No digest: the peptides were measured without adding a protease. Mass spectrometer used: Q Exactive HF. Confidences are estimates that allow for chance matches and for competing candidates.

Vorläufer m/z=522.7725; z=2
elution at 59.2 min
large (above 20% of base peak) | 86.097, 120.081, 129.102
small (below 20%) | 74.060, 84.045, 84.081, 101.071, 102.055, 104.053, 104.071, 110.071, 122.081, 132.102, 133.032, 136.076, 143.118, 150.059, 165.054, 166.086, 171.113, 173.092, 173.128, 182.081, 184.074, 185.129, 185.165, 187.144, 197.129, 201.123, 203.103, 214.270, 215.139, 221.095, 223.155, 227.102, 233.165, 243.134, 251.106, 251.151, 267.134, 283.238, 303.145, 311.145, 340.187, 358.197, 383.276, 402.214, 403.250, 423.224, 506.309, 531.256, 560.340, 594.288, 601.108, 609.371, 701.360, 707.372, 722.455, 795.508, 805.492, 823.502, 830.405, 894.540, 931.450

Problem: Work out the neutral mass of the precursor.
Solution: Computed: 1043.530 Da. Method: (m/z − 1.00728) × 2.

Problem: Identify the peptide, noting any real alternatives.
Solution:
#1 ITEGLEVHF, probability 99%

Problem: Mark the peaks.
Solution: {"y1": 166.086, "y2": 303.145, "y3": 402.214, "y4": 531.256, "y6": 701.360, "y7": 830.405, "y8": 931.450, "b2": 215.139, "b2-H2O": 197.129, "a2": 187.144, "int(GL-CO)": 143.118, "int(GL)": 171.113, "int(LE)": 243.134, "Imm-T": 74.060, "Imm-E-H2O": 84.045, "Imm-L/I": 86.097, "Imm-E": 102.055, "Imm-H": 110.071, "Imm-F": 120.081}
Probably co-isolated: RIIPEITAM [z=2] - y1 150.059, y2 221.095, b3 383.276, b5 609.371, b6 722.455, b7 823.502, b8 894.540